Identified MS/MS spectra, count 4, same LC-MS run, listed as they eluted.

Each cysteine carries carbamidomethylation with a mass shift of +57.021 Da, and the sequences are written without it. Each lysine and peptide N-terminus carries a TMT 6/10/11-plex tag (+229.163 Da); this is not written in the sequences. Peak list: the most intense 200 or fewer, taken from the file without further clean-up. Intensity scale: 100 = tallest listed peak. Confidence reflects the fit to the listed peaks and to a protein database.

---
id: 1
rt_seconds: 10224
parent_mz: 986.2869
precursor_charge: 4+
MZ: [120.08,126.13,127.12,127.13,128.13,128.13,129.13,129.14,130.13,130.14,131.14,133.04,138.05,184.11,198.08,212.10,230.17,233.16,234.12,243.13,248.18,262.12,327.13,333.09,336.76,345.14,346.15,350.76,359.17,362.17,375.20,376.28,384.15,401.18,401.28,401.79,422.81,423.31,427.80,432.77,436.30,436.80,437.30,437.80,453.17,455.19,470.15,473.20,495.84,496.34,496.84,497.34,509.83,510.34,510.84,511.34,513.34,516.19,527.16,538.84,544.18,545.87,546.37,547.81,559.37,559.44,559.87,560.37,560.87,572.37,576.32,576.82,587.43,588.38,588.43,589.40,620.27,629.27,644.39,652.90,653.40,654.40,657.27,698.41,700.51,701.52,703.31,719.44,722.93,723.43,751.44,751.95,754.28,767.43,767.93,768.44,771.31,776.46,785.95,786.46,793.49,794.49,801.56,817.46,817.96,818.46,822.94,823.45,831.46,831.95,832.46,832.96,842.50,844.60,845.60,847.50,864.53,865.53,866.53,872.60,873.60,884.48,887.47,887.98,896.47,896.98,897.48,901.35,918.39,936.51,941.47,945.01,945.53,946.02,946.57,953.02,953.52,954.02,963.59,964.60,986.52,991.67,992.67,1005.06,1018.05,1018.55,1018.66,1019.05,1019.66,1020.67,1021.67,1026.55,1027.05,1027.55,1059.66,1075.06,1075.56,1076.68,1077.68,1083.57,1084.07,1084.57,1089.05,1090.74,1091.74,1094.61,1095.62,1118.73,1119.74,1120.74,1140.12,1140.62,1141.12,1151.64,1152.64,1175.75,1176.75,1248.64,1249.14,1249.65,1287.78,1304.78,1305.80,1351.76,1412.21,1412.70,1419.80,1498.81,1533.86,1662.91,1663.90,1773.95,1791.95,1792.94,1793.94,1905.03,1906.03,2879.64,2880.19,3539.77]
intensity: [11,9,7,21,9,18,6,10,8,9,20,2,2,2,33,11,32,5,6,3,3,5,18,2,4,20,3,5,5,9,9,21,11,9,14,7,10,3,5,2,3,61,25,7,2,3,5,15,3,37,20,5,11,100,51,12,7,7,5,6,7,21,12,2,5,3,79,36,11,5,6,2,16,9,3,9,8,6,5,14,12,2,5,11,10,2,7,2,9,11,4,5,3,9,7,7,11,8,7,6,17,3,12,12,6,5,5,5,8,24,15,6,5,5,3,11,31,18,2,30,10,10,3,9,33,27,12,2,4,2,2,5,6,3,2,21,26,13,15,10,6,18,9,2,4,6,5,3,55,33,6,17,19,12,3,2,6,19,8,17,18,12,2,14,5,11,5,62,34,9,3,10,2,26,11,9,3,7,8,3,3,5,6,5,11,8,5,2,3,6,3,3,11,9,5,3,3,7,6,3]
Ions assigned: {"376.28": "y1 +K", "589.40": "y3 +GR", "793.49": "y5 +GF", "864.53": "y6 +A", "432.77": "y6++", "963.59": "y7 +V", "1076.68": "y8 +L", "538.84": "y8++", "1175.75": "y9 +V", "588.38": "y9++", "1304.78": "y10 +E", "652.90": "y10++", "1419.80": "y11 +D", "1533.86": "y12 +N", "767.43": "y12++", "1662.91": "y13 +E", "831.95": "y13++", "1791.95": "y14 +E", "896.47": "y14++", "1905.03": "y15 +I", "953.02": "y15++", "1026.55": "y16++ +F", "1083.57": "y17++ +N", "1140.12": "y18++ +L", "1248.64": "y20++ +GC", "941.47": "y23+++ +PND", "587.43": "b1 +K", "700.51": "b2 +I", "350.76": "b2++", "801.56": "b3 +T", "401.28": "b3++", "872.60": "b4 +A", "436.80": "b4++", "1019.66": "b5 +F", "510.34": "b5++", "1118.73": "b6 +V", "559.87": "b6++", "722.93": "b9++ +PND", "751.44": "b10++ +G", "831.46": "b11++ +C", "1018.55": "b14++ +LNF", "572.37": "y3-NH3", "719.44": "y4-NH3", "776.46": "y5-NH3", "847.50": "y6-NH3", "946.57": "y7-NH3", "1059.66": "y8-NH3", "644.39": "y10-NH3++", "887.47": "y14-H2O++", "1075.06": "y17-NH3++", "427.80": "b4-H2O++", "822.94": "b11-NH3++", "936.51": "b13-NH3++", "559.44": "a1", "844.60": "a4", "991.67": "a5", "1090.74": "a6", "184.11": "int(PN-CO)", "212.10": "int(PN)", "234.12": "int(NF-CO)", "243.13": "int(IE)", "262.12": "int(NF)", "327.13": "int(PND)", "333.09": "int(DGC)", "375.20": "int(LNF)", "384.15": "int(PNDG)", "544.18": "int(PNDGC)", "657.27": "int(PNDGCL)", "120.08": "imm F", "133.04": "imm C(cam)", "230.17": "whole tag", "126.13": "reporter ion", "127.12": "reporter ion", "127.13": "reporter ion", "128.13": "reporter ion", "128.13": "reporter ion", "129.13": "reporter ion", "129.14": "reporter ion", "130.13": "reporter ion", "130.14": "reporter ion", "131.14": "reporter ion", "401.79": "b3++ M+1", "437.30": "b4++ M+1", "437.80": "b4++ M+2", "510.84": "b5++ M+1", "511.34": "b5++ M+2", "560.37": "b6++ M+1", "560.87": "b6++ M+2", "588.43": "b1 M+1", "653.40": "y10++ M+1", "701.52": "b2 M+1", "723.43": "b9++ M+1", "767.93": "y12++ M+1", "768.44": "y12++ M+2", "794.49": "y5 M+1", "823.45": "b11-NH3++ M+1", "832.46": "y13++ M+1", "832.96": "y13++ M+2", "845.60": "a4 M+1", "865.53": "y6 M+1", "866.53": "y6 M+2", "873.60": "b4 M+1", "887.98": "y14-H2O++ M+1", "896.98": "y14++ M+1", "897.48": "y14++ M+2", "953.52": "y15++ M+1", "954.02": "y15++ M+2", "964.60": "y7 M+1", "992.67": "a5 M+1", "1019.05": "b14++ M+1", "1020.67": "b5 M+1", "1021.67": "b5 M+2", "1027.05": "y16++ M+1", "1027.55": "y16++ M+2", "1075.56": "y17-NH3++ M+1", "1077.68": "y8 M+1", "1084.07": "y17++ M+1", "1084.57": "y17++ M+2", "1091.74": "a6 M+1", "1119.74": "b6 M+1", "1120.74": "b6 M+2", "1140.62": "y18++ M+1", "1141.12": "y18++ M+2", "1176.75": "y9 M+1", "1249.14": "y20++ M+1", "1249.65": "y20++ M+2", "1305.80": "y10 M+1", "1663.90": "y13 M+1", "1906.03": "y15 M+1"}
Proposed peptide: KITAFVPNDGCLNFIEENDEVLVAGFGRK picked at isotope +2, probability 0.99
Modifications: only the fixed ones; Source protein: Small ribosomal subunit protein uS12 (RPS23, P62266); Organism: Homo sapiens; Neutral mass: 3941.118 Da (M+2 peak)

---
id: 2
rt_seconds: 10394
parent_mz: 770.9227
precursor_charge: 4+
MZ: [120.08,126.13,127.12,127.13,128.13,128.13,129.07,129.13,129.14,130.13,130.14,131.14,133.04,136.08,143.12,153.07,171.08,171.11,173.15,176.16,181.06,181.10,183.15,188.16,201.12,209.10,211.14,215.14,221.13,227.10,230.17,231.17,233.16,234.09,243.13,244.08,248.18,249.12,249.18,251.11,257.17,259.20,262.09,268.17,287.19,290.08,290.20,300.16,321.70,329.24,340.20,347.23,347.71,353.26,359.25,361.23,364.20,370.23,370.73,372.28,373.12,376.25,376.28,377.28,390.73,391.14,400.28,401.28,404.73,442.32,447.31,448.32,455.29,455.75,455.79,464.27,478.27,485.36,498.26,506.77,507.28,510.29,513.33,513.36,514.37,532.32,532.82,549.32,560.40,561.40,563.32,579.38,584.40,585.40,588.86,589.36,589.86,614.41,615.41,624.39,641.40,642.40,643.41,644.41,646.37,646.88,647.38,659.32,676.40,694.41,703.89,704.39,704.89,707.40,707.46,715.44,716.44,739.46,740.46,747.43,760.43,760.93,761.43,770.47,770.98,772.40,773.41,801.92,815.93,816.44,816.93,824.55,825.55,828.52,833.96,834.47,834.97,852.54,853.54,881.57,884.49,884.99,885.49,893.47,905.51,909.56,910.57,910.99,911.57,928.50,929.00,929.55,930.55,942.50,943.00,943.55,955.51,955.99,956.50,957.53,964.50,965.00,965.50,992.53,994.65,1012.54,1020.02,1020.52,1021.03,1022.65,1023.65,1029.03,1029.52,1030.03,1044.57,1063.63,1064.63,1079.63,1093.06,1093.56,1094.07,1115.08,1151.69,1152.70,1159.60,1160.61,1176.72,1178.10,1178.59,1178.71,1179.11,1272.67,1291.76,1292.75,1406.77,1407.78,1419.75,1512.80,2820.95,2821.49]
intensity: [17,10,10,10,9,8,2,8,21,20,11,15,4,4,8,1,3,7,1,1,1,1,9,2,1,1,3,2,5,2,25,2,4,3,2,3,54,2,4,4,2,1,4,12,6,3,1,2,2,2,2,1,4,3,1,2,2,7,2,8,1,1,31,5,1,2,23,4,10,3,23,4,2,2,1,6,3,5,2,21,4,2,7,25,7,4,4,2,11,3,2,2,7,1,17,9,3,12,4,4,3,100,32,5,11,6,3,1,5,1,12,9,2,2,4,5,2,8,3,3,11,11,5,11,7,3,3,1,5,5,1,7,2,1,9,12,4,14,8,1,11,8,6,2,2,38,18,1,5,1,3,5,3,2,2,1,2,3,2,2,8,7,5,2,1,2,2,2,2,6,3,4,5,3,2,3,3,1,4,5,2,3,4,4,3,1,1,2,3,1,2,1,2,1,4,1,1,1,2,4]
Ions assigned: {"376.28": "y1 +K", "447.31": "y2 +A", "560.40": "y3 +L", "707.46": "y4 +F", "287.19": "b1 +G", "400.28": "b2 +I", "513.36": "b3 +L", "584.40": "b4 +A", "715.44": "b5 +M", "828.52": "b6 +L", "943.55": "b7 +D", "815.93": "b12++", "942.50": "b15++ +PGV", "1093.06": "b18++ +VSD", "359.25": "y1-NH3", "1178.10": "b20-H2O++", "259.20": "a1", "372.28": "a2", "485.36": "a3", "391.14": "int(SDST)", "120.08": "imm F", "133.04": "imm C(cam)", "230.17": "whole tag", "126.13": "reporter ion", "127.12": "reporter ion", "127.13": "reporter ion", "128.13": "reporter ion", "128.13": "reporter ion", "129.13": "reporter ion", "129.14": "reporter ion", "130.13": "reporter ion", "130.14": "reporter ion", "131.14": "reporter ion", "231.17": "whole tag M+1", "377.28": "y1 M+1", "401.28": "b2 M+1", "448.32": "y2 M+1", "514.37": "b3 M+1", "561.40": "y3 M+1", "585.40": "b4 M+1", "716.44": "b5 M+1", "816.44": "b12++ M+1", "943.00": "b15++ M+1", "1093.56": "b18++ M+1", "1094.07": "b18++ M+2", "1178.59": "b20-H2O++ M+1", "1179.11": "b20-H2O++ M+2"}
Proposed peptide: GILAMLDEECLRPGVVSDSTFLAK picked at isotope +1, probability 0.99
Modifications: only the fixed ones; Source protein: Unconventional myosin-Ia (MYO1A, Q9UBC5); Organism: Homo sapiens; Neutral mass: 3079.662 Da (M+1 peak)

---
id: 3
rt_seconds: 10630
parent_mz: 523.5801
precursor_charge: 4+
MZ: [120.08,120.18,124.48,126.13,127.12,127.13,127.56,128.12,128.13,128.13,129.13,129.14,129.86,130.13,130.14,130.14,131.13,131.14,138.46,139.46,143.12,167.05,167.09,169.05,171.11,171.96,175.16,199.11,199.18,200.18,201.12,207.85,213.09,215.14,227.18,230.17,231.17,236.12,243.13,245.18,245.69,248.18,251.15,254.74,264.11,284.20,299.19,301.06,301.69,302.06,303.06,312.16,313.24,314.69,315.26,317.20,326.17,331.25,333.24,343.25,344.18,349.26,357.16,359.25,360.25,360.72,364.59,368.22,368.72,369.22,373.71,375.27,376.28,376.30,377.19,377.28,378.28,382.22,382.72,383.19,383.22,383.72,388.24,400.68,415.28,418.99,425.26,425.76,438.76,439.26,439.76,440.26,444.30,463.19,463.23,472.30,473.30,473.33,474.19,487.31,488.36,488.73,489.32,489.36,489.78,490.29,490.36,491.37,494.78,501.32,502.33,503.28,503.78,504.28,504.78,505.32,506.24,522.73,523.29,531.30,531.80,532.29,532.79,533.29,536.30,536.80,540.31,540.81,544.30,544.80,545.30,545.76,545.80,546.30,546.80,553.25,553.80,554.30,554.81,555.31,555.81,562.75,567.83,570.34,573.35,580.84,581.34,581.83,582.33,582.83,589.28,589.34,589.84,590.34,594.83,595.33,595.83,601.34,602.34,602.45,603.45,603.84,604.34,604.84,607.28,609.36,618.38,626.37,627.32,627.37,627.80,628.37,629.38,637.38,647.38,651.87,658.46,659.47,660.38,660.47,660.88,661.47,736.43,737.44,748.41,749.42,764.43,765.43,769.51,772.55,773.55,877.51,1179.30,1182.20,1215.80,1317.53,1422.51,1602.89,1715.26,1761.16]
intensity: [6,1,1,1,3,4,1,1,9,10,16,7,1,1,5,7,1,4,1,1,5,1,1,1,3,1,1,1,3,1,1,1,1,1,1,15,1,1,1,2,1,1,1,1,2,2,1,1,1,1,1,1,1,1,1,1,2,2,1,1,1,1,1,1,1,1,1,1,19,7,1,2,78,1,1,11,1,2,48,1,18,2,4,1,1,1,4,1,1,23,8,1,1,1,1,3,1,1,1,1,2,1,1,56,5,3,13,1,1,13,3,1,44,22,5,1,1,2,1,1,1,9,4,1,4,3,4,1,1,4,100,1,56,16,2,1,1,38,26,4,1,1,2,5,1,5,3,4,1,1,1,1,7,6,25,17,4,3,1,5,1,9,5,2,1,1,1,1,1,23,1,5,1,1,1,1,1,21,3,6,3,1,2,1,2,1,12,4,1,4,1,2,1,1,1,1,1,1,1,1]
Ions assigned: {"376.28": "y1 +K", "489.36": "y2 +L", "245.18": "y2++", "602.45": "y3 +L", "659.47": "y4 +G", "772.55": "y5 +L", "317.20": "b1 +S", "388.24": "b2 +A", "501.32": "b3 +L", "570.34": "b4 +S[-18.0106]", "627.37": "b5 +G", "764.43": "b6 +H", "382.72": "b6++", "877.51": "b7 +L", "439.26": "b7++", "503.78": "b8++ +E", "554.30": "b9++ +T", "603.84": "b10++ +V", "660.38": "b11++ +I", "359.25": "y1-NH3", "609.36": "b5-H2O", "373.71": "b6-H2O++", "494.78": "b8-H2O++", "545.30": "b9-H2O++", "594.83": "b10-H2O++", "736.43": "b13-H2O++", "360.25": "a2", "473.33": "a3", "143.12": "int(LG-CO)", "171.11": "int(LG)", "199.18": "int(IL-CO)", "201.12": "int(TV)", "215.14": "int(LE-CO)", "227.18": "int(IL)", "243.13": "int(LE)", "251.15": "int(HL)", "264.11": "int(S[-18.0106]GH)", "284.20": "int(ILG)", "326.17": "int(LET-H2O)", "344.18": "int(LET)", "377.19": "int(LS[-18.0106]GH)", "230.17": "whole tag", "126.13": "reporter ion", "127.12": "reporter ion", "127.13": "reporter ion", "128.12": "reporter ion", "128.13": "reporter ion", "128.13": "reporter ion", "129.13": "reporter ion", "129.14": "reporter ion", "130.13": "reporter ion", "130.14": "reporter ion", "130.14": "reporter ion", "131.13": "reporter ion", "131.14": "reporter ion", "200.18": "int(IL-CO) M+1", "231.17": "whole tag M+1", "245.69": "y2++ M+1", "377.28": "y1 M+1", "378.28": "y1 M+2", "383.22": "b6++ M+1", "383.72": "b6++ M+2", "439.76": "b7++ M+1", "440.26": "b7++ M+2", "490.36": "y2 M+1", "491.37": "y2 M+2", "502.33": "b3 M+1", "504.28": "b8++ M+1", "504.78": "b8++ M+2", "545.80": "b9-H2O++ M+1", "546.30": "b9-H2O++ M+2", "546.80": "b9-H2O++ M+3", "554.81": "b9++ M+1", "555.31": "b9++ M+2", "555.81": "b9++ M+3", "595.33": "b10-H2O++ M+1", "595.83": "b10-H2O++ M+2", "603.45": "y3 M+1", "604.34": "b10++ M+1", "604.84": "b10++ M+2", "628.37": "b5 M+1", "629.38": "b5 M+2", "660.47": "y4 M+1", "660.88": "b11++ M+1", "661.47": "y4 M+2", "765.43": "b6 M+1", "773.55": "y5 M+1"}
Proposed peptide: SALS[-18.0106]GHLETVILGLLK, probability 0.90
Modifications: dehydration on S4; Mass error: +2.1 ppm; Neutral mass: 2090.291 Da

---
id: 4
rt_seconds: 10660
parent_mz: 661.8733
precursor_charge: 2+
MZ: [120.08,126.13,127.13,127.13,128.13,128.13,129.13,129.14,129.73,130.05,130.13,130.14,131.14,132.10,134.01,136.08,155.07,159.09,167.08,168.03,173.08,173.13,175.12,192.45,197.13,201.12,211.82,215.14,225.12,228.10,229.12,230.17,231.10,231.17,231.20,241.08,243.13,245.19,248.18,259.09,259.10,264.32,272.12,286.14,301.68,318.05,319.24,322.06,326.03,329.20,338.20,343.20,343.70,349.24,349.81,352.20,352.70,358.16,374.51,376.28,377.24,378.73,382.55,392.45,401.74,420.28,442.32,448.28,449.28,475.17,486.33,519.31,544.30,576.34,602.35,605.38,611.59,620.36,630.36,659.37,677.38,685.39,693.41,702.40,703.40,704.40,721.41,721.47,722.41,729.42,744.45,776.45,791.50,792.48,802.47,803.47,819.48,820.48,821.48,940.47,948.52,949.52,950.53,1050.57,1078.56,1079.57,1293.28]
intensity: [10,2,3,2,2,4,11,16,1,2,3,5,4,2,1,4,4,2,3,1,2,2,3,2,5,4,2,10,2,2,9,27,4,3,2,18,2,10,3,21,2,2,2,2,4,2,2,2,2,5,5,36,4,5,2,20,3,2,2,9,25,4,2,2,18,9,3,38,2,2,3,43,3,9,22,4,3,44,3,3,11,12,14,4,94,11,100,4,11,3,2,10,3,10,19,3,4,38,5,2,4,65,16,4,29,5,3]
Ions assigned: {"132.10": "y1 +L", "245.19": "y2 +I", "377.24": "b1 +F", "448.28": "b2 +A", "519.31": "b3 +A", "620.36": "b4 +T", "721.41": "b5 +T", "820.48": "b6 +V", "949.52": "b7 +E", "1078.56": "b8 +E", "802.47": "b6-H2O", "349.24": "a1", "420.28": "a2", "693.41": "a5", "792.48": "a6", "1050.57": "a8", "173.13": "int(TV-CO)", "201.12": "int(TV)", "215.14": "int(EI-CO)", "225.12": "int(EI-H2O)", "229.12": "int(VE)", "231.10": "int(EE-CO)", "241.08": "int(EE-H2O)", "243.13": "int(EI)", "259.09": "int(EE)", "358.16": "int(VEE)", "120.08": "imm F", "230.17": "whole tag", "126.13": "reporter ion", "127.13": "reporter ion", "127.13": "reporter ion", "128.13": "reporter ion", "128.13": "reporter ion", "129.13": "reporter ion", "129.14": "reporter ion", "130.13": "reporter ion", "130.14": "reporter ion", "131.14": "reporter ion", "231.17": "whole tag M+1", "449.28": "b2 M+1", "722.41": "b5 M+1", "803.47": "b6-H2O M+1", "821.48": "b6 M+1", "950.53": "b7 M+1", "1079.57": "b8 M+1"}
Proposed peptide: FAATTVEEIL, probability 0.99
Modifications: only the fixed ones; Mass error: -0.9 ppm; Source protein: 182 kDa tankyrase-1-binding protein (TNKS1BP1, Q9C0C2); Organism: Homo sapiens; Neutral mass: 1321.732 Da; Termini: one end was not made by the enzyme

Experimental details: Sample species: Homo sapiens. Sample conditions: material: lung tissue; clinical group: never-smoker lung adenocarcinoma without EGFR or ALK alteration; extract: tryptic peptides, high-pH reversed-phase fraction, global proteome; fraction: 13. Protein digestion was performed with trypsin. Instrument and fragmentation method: Q Exactive, HCD.